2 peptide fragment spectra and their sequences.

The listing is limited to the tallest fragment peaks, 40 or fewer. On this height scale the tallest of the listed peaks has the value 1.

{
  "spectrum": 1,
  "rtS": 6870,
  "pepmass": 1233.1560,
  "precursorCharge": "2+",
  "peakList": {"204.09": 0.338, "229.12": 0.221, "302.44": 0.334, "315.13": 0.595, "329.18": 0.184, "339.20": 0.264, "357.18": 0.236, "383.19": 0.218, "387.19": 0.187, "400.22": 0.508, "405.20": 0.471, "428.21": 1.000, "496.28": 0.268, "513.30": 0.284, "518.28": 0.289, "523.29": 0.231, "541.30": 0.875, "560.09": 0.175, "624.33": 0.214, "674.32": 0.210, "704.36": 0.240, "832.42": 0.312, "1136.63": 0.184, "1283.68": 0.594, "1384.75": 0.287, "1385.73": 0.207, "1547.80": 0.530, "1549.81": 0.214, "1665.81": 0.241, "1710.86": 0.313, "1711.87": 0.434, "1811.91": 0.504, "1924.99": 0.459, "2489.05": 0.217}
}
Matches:
#1 AGADIIITYYTPQLLQWLKEE [secure, 99%]
Modified residues: none
Calculated monoisotopic mass: 2464.2890 Da
Intensity explained: 73%
Bonds covered: 12 of 20
Stretches of unproven order: A1-D4, P12-L15, K19-E21
Peaks accounted for: b5 (428.21), b6 (541.30), b4 (315.13), y10 (1283.68), y12 (1547.80), a5 (400.22), y14 (1811.91), y3 (405.20), y15 (1924.99), y13+i (1711.87), y13 (1710.86), y6 (832.42), y4 (518.28), y11 (1384.75), a6 (513.30), internal PQL (339.20), y5 (704.36), internal GADI (357.18), b6-H2O (523.29), internal DI (229.12)

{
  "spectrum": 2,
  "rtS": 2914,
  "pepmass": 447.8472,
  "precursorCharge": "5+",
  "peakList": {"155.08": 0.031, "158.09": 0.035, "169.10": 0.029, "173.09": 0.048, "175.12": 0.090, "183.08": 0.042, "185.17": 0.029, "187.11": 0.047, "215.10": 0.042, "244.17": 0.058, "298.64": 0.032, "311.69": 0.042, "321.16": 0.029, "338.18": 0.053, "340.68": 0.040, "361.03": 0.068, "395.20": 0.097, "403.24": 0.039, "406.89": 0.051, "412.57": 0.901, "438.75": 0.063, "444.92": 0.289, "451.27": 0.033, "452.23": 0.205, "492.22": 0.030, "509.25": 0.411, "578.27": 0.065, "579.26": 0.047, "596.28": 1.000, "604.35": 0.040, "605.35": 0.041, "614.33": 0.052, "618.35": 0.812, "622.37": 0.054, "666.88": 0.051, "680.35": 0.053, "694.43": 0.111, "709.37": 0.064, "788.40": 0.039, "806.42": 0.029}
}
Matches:
#1 KREEAPSLRPAPPPISGGGYR [secure, 99%]
Modified residues: none
Calculated monoisotopic mass: 2234.1920 Da
Intensity explained: 83%
Bonds covered: 11 of 20
Stretches of unproven order: K1-A5, P6-A11
Peaks accounted for: y6 (596.28), b11³⁺ (412.57), b11²⁺ (618.35), y5 (509.25), b12³⁺ (444.92), y4 (452.23), y3 (395.20), y1 (175.12), y6-H2O (578.27), y7 (709.37), internal PSLRPA (622.37), y2 (338.18), b5 (614.33), b12²⁺ (666.88), y8-H2O (788.40), y1-NH3 (158.09), y6²⁺ (298.64), y5-NH3 (492.22), y8 (806.42), internal AP (169.10), y2-NH3 (321.16)

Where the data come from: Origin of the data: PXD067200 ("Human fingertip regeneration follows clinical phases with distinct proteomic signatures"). Sample source (organism): Homo sapiens. Digestion protease: trypsin. These spectra were measured on Q Exactive HF.